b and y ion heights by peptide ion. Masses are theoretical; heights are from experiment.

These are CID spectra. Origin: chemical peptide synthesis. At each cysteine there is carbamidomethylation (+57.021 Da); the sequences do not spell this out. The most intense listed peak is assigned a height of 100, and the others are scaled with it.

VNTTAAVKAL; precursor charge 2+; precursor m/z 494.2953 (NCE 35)
mz:203.139 | int:23 | annotation:y2
mz:214.119 | int:29 | annotation:b2
mz:286.692 | int:2 | annotation:y6^2
mz:315.166 | int:18 | annotation:b3
mz:331.234 | int:100 | annotation:y3
mz:337.216 | int:2 | annotation:y7^2
mz:387.740 | int:7 | annotation:y8^2
mz:393.229 | int:4 | annotation:b8^2
mz:416.214 | int:12 | annotation:b4
mz:428.748 | int:34 | annotation:b9^2
mz:430.302 | int:30 | annotation:y4
mz:444.761 | int:10 | annotation:y9^2
mz:487.251 | int:8 | annotation:b5
mz:501.340 | int:26 | annotation:y5
mz:558.288 | int:14 | annotation:b6
mz:572.377 | int:55 | annotation:y6
mz:657.357 | int:45 | annotation:b7
mz:673.424 | int:45 | annotation:y7
mz:774.472 | int:76 | annotation:y8
mz:785.452 | int:27 | annotation:b8
mz:856.489 | int:37 | annotation:b9
mz:888.515 | int:6 | annotation:y9

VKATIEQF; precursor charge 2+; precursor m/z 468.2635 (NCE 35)
mz:166.086 | int:47 | annotation:y1
mz:228.171 | int:48 | annotation:b2
mz:294.145 | int:32 | annotation:y2
mz:299.208 | int:6 | annotation:b3
mz:321.695 | int:2 | annotation:b6^2
mz:385.724 | int:31 | annotation:b7^2
mz:400.255 | int:25 | annotation:b4
mz:418.729 | int:3 | annotation:y7^2
mz:423.187 | int:50 | annotation:y3
mz:513.340 | int:83 | annotation:b5
mz:536.271 | int:22 | annotation:y4
mz:637.319 | int:9 | annotation:y5
mz:642.382 | int:49 | annotation:b6
mz:708.356 | int:82 | annotation:y6
mz:770.441 | int:100 | annotation:b7
mz:836.451 | int:9 | annotation:y7

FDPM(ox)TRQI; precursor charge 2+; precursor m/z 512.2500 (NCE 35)
mz:263.103 | int:5 | annotation:b2
mz:381.202 | int:100 | annotation:y6^2
mz:382.673 | int:2 | annotation:b6^2
mz:438.716 | int:2 | annotation:y7^2
mz:446.703 | int:9 | annotation:b7^2
mz:761.397 | int:12 | annotation:y6
mz:764.340 | int:1 | annotation:b6
mz:892.398 | int:1 | annotation:b7

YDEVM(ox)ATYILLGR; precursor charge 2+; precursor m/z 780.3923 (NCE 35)
mz:232.140 | int:12 | annotation:y2
mz:279.098 | int:13 | annotation:b2
mz:345.224 | int:26 | annotation:y3
mz:408.140 | int:21 | annotation:b3
mz:458.309 | int:57 | annotation:y4
mz:507.209 | int:19 | annotation:b4
mz:527.292 | int:2 | annotation:y9^2
mz:571.393 | int:42 | annotation:y5
mz:576.826 | int:5 | annotation:y10^2
mz:641.347 | int:4 | annotation:y11^2
mz:654.244 | int:18 | annotation:b5
mz:698.861 | int:3 | annotation:y12^2
mz:725.281 | int:16 | annotation:b6
mz:734.456 | int:43 | annotation:y6
mz:826.329 | int:11 | annotation:b7
mz:835.504 | int:45 | annotation:y7
mz:906.541 | int:67 | annotation:y8
mz:989.392 | int:19 | annotation:b8
mz:1053.576 | int:100 | annotation:y9
mz:1102.476 | int:22 | annotation:b9
mz:1152.645 | int:26 | annotation:y10
mz:1215.560 | int:19 | annotation:b10
mz:1281.687 | int:7 | annotation:y11
mz:1328.644 | int:23 | annotation:b11
mz:1385.666 | int:4 | annotation:b12
mz:1396.714 | int:1 | annotation:y12

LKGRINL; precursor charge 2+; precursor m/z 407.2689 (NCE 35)
mz:242.186 | int:11 | annotation:b2
mz:246.145 | int:1 | annotation:y2
mz:341.722 | int:25 | annotation:b6^2
mz:350.727 | int:64 | annotation:y6^2
mz:359.229 | int:1 | annotation:y3
mz:455.309 | int:1 | annotation:b4
mz:515.330 | int:1 | annotation:y4
mz:568.393 | int:3 | annotation:b5
mz:572.352 | int:100 | annotation:y5
mz:682.436 | int:2 | annotation:b6
mz:700.446 | int:6 | annotation:y6

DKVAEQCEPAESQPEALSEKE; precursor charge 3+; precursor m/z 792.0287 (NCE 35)
mz:276.155 | int:5 | annotation:y2
mz:405.198 | int:2 | annotation:y3
mz:414.235 | int:5 | annotation:b4
mz:451.727 | int:22 | annotation:y8^2
mz:480.708 | int:2 | annotation:b8^2
mz:492.230 | int:24 | annotation:y4
mz:515.756 | int:2 | annotation:y9^2
mz:529.235 | int:7 | annotation:b9^2
mz:543.277 | int:8 | annotation:b5
mz:559.272 | int:4 | annotation:y10^2
mz:564.753 | int:4 | annotation:b10^2
mz:605.314 | int:9 | annotation:y5
mz:623.794 | int:2 | annotation:y11^2
mz:629.274 | int:23 | annotation:b11^2
mz:659.312 | int:1 | annotation:y12^2
mz:671.336 | int:5 | annotation:b6
mz:672.790 | int:11 | annotation:b12^2
mz:676.351 | int:10 | annotation:y6
mz:707.838 | int:26 | annotation:y13^2
mz:736.820 | int:74 | annotation:b13^2
mz:772.360 | int:8 | annotation:y14^2
mz:785.346 | int:1 | annotation:b14^2
mz:805.394 | int:3 | annotation:y7
mz:831.367 | int:7 | annotation:b7
mz:849.867 | int:11 | annotation:b15^2
mz:852.375 | int:2 | annotation:y15^2
mz:885.386 | int:17 | annotation:b16^2
mz:902.447 | int:100 | annotation:y8
mz:916.404 | int:9 | annotation:y16^2
mz:941.928 | int:44 | annotation:b17^2
mz:960.409 | int:19 | annotation:b8
mz:980.926 | int:4 | annotation:y17^2
mz:985.444 | int:10 | annotation:b18^2
mz:1016.444 | int:3 | annotation:y18^2
mz:1030.505 | int:5 | annotation:y9
mz:1049.965 | int:18 | annotation:b19^2
mz:1057.462 | int:3 | annotation:b9
mz:1065.978 | int:4 | annotation:y19^2
mz:1114.013 | int:4 | annotation:b20^2
mz:1117.537 | int:12 | annotation:y10
mz:1128.499 | int:7 | annotation:b10
mz:1130.026 | int:2 | annotation:y20^2
mz:1246.580 | int:4 | annotation:y11
mz:1257.542 | int:8 | annotation:b11
mz:1344.574 | int:2 | annotation:b12
mz:1414.670 | int:2 | annotation:y13
mz:1472.632 | int:8 | annotation:b13

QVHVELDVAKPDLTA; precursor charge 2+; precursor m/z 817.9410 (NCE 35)
mz:304.187 | int:3 | annotation:y3
mz:365.193 | int:8 | annotation:b3
mz:419.214 | int:10 | annotation:y4
mz:464.262 | int:7 | annotation:b4
mz:465.251 | int:1 | annotation:y9^2
mz:516.266 | int:100 | annotation:y5
mz:593.304 | int:8 | annotation:b5
mz:608.838 | int:4 | annotation:b11^2
mz:635.848 | int:1 | annotation:y12^2
mz:644.361 | int:68 | annotation:y6
mz:666.351 | int:8 | annotation:b12^2
mz:704.378 | int:77 | annotation:y13^2
mz:706.388 | int:14 | annotation:b6
mz:715.398 | int:48 | annotation:y7
mz:722.893 | int:28 | annotation:b13^2
mz:753.912 | int:3 | annotation:y14^2
mz:773.417 | int:43 | annotation:b14^2
mz:814.467 | int:2 | annotation:y8
mz:821.415 | int:7 | annotation:b7
mz:920.484 | int:30 | annotation:b8
mz:929.494 | int:36 | annotation:y9
mz:991.521 | int:51 | annotation:b9
mz:1042.578 | int:29 | annotation:y10
mz:1119.616 | int:33 | annotation:b10
mz:1171.620 | int:51 | annotation:y11
mz:1216.668 | int:8 | annotation:b11
mz:1270.689 | int:20 | annotation:y12
mz:1331.695 | int:2 | annotation:b12
mz:1407.748 | int:12 | annotation:y13
mz:1444.779 | int:2 | annotation:b13

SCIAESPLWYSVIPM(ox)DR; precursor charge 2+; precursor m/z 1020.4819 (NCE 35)
mz:361.154 | int:2 | annotation:b3
mz:432.191 | int:3 | annotation:b4
mz:498.745 | int:1 | annotation:y8^2
mz:534.234 | int:88 | annotation:y4
mz:561.234 | int:2 | annotation:b5
mz:647.318 | int:34 | annotation:y5
mz:648.266 | int:6 | annotation:b6
mz:746.387 | int:9 | annotation:y6
mz:804.890 | int:1 | annotation:y13^2
mz:833.419 | int:29 | annotation:y7
mz:840.409 | int:3 | annotation:y14^2
mz:858.403 | int:7 | annotation:b8
mz:896.951 | int:4 | annotation:y15^2
mz:976.966 | int:5 | annotation:y16^2
mz:996.482 | int:32 | annotation:y8
mz:1044.482 | int:17 | annotation:b9
mz:1182.561 | int:16 | annotation:y9
mz:1207.545 | int:23 | annotation:b10
mz:1294.577 | int:5 | annotation:b11
mz:1295.645 | int:2 | annotation:y10
mz:1392.698 | int:46 | annotation:y11
mz:1393.646 | int:25 | annotation:b12
mz:1479.730 | int:24 | annotation:y12
mz:1506.730 | int:100 | annotation:b13
mz:1608.773 | int:5 | annotation:y13
mz:1679.810 | int:10 | annotation:y14
mz:1750.818 | int:1 | annotation:b15
mz:1865.845 | int:1 | annotation:b16

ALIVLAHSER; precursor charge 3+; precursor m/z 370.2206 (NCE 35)
mz:185.128 | int:52 | annotation:b2
mz:298.213 | int:10 | annotation:b3
mz:300.148 | int:3 | annotation:y5^2
mz:356.690 | int:17 | annotation:y6^2
mz:397.281 | int:3 | annotation:b4
mz:406.225 | int:100 | annotation:y7^2
mz:462.767 | int:85 | annotation:y8^2
mz:519.309 | int:7 | annotation:y9^2
mz:528.253 | int:1 | annotation:y4
mz:599.290 | int:3 | annotation:y5
mz:712.374 | int:4 | annotation:y6

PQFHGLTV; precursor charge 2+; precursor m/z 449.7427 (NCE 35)
mz:219.134 | int:26 | annotation:y2
mz:226.119 | int:6 | annotation:b2
mz:284.137 | int:3 | annotation:b5^2
mz:332.218 | int:4 | annotation:y3
mz:337.187 | int:2 | annotation:y6^2
mz:340.679 | int:20 | annotation:b6^2
mz:373.187 | int:8 | annotation:b3
mz:389.239 | int:2 | annotation:y4
mz:391.203 | int:100 | annotation:b7^2
mz:510.246 | int:14 | annotation:b4
mz:526.298 | int:4 | annotation:y5
mz:567.267 | int:4 | annotation:b5
mz:673.367 | int:9 | annotation:y6
mz:680.352 | int:35 | annotation:b6
mz:781.399 | int:16 | annotation:b7
mz:801.425 | int:3 | annotation:y7

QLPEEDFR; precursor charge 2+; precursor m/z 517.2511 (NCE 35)
mz:242.150 | int:13 | annotation:b2
mz:322.187 | int:17 | annotation:y2
mz:396.680 | int:100 | annotation:y6^2
mz:437.214 | int:7 | annotation:y3
mz:566.257 | int:4 | annotation:y4
mz:695.299 | int:7 | annotation:y5
mz:712.315 | int:4 | annotation:b6
mz:792.352 | int:50 | annotation:y6

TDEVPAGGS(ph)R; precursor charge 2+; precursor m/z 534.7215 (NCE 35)
mz:217.082 | int:10 | annotation:b2
mz:264.102 | int:1 | annotation:y5^2
mz:312.629 | int:2 | annotation:y6^2
mz:346.124 | int:20 | annotation:b3
mz:399.139 | int:4 | annotation:y3
mz:426.684 | int:9 | annotation:y8^2
mz:445.193 | int:61 | annotation:b4
mz:456.160 | int:3 | annotation:y4
mz:527.197 | int:5 | annotation:y5
mz:613.283 | int:2 | annotation:b6
mz:624.250 | int:100 | annotation:y6
mz:670.304 | int:3 | annotation:b7
mz:723.319 | int:8 | annotation:y7
mz:852.361 | int:4 | annotation:y8

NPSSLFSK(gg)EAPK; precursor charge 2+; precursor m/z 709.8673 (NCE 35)
mz:212.103 | int:2 | annotation:b2
mz:244.166 | int:22 | annotation:y2
mz:299.135 | int:3 | annotation:b3
mz:315.203 | int:13 | annotation:y3
mz:386.167 | int:2 | annotation:b4
mz:387.211 | int:1 | annotation:y6^2
mz:444.245 | int:10 | annotation:y4
mz:460.745 | int:5 | annotation:y7^2
mz:488.248 | int:2 | annotation:b8^2
mz:499.251 | int:61 | annotation:b5
mz:517.287 | int:11 | annotation:y8^2
mz:552.770 | int:5 | annotation:b9^2
mz:560.803 | int:4 | annotation:y9^2
mz:588.288 | int:9 | annotation:b10^2
mz:604.320 | int:33 | annotation:y10^2
mz:636.815 | int:9 | annotation:b11^2
mz:646.320 | int:18 | annotation:b6
mz:652.846 | int:100 | annotation:y11^2
mz:686.383 | int:67 | annotation:y5
mz:733.352 | int:72 | annotation:b7
mz:773.415 | int:37 | annotation:y6
mz:920.484 | int:60 | annotation:y7
mz:975.489 | int:6 | annotation:b8
mz:1033.568 | int:14 | annotation:y8
mz:1104.532 | int:13 | annotation:b9
mz:1120.600 | int:21 | annotation:y9
mz:1175.569 | int:29 | annotation:b10
mz:1207.632 | int:8 | annotation:y10
mz:1272.622 | int:2 | annotation:b11